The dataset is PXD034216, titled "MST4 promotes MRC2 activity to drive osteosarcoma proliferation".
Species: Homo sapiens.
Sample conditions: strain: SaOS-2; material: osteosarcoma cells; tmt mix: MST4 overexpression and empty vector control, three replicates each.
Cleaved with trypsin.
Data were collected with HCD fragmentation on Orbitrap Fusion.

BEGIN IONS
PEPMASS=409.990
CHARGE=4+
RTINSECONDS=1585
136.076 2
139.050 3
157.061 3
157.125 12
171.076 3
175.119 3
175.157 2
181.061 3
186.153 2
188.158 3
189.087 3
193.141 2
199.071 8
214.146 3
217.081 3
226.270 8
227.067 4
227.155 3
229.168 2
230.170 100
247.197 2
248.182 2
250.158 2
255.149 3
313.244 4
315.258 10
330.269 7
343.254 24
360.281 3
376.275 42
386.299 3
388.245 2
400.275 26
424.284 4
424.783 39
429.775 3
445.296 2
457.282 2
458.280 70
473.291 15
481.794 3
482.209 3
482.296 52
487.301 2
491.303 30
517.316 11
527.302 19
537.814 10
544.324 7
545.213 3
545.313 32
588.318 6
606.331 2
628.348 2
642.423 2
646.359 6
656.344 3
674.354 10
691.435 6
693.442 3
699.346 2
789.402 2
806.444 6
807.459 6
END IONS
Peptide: [TMT6plex]-LDSEDK[TMT6plex]DK[TMT6plex] [99%]
PTMs: a TMT 6/10/11-plex tag on the N-terminus, a TMT 6/10/11-plex tag on K6 and a TMT 6/10/11-plex tag on K8; Molecular formula: C62[13C]12H124N13[15N]3O24; Monoisotopic mass: 1635.9288 Da; Intensity explained: 74%; Backbone bonds with an ion: 7 of 7; Source protein: Elongation factor 2 (EEF2, P13639); Position in protein: 323-330; Species: Homo sapiens; Precursor neutral mass: 1635.931 Da
Peak identities: {"y1": 376.28, "y2": 491.30, "y3++": 424.78, "y4++": 482.30, "b1": 343.25, "b2": 458.28, "b3": 545.31, "b4": 674.35, "y2-H2O": 473.29, "y5-H2O++": 537.81, "b3-H2O": 527.30, "b4-H2O": 656.34, "a1": 315.26, "a3": 517.32, "a4": 646.36, "int SE-CO": 189.09, "int SE-H2O": 199.07, "int SE": 217.08, "int DK[TMT6plex]D": 588.32, "whole tag": 230.17}